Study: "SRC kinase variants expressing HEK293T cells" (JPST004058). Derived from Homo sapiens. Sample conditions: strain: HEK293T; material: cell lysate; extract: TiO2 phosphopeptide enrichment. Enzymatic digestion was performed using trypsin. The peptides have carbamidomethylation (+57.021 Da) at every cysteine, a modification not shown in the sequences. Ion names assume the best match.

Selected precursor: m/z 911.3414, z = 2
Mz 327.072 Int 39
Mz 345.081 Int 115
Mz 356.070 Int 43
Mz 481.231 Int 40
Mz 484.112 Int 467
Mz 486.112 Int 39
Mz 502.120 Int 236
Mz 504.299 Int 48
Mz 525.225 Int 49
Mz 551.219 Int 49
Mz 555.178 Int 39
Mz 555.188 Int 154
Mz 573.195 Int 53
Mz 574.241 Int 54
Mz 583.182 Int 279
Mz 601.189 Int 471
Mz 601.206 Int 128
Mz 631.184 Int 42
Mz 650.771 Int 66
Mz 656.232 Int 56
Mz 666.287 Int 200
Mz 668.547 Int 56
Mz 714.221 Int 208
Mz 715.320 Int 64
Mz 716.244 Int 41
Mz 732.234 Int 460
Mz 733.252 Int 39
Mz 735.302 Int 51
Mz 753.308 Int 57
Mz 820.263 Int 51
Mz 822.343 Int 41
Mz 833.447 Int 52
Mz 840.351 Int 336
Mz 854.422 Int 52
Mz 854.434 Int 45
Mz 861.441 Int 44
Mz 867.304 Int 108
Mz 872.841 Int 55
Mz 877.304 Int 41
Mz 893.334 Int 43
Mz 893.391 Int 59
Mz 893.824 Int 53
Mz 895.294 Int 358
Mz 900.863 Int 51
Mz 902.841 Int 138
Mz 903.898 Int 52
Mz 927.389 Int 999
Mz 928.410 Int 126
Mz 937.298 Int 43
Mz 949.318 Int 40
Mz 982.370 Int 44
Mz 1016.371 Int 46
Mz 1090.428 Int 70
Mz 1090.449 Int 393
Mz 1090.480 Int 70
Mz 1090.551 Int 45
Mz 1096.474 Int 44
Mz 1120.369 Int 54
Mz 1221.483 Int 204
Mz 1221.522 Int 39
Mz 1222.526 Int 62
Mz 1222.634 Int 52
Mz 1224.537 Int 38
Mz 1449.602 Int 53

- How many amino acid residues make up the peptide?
  Residues: 14.

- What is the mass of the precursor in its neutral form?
  Subtract 1.00728 from the m/z and multiply the result by 2: 1820.668 Da.

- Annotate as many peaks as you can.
  666.29  y5
753.31  y6 +S
840.35  y7 +S
927.39  y8 +S
1090.45  y9 +Y
1221.48  y10 +M
1449.60  y12 +EV
502.12  b3 +EY[+79.9663]E
601.19  b4 +V
732.23  b5 +M
895.29  b6 +Y
735.30  y6-H2O
822.34  y7-H2O
484.11  b3-H2O
583.18  b4-H2O
714.22  b5-H2O
345.08  a2
573.20  a4
867.30  a6
902.84  parent-NH3^2

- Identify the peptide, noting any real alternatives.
  EY[+79.9663]EVMYSSSCETTR
P(correct): 0.99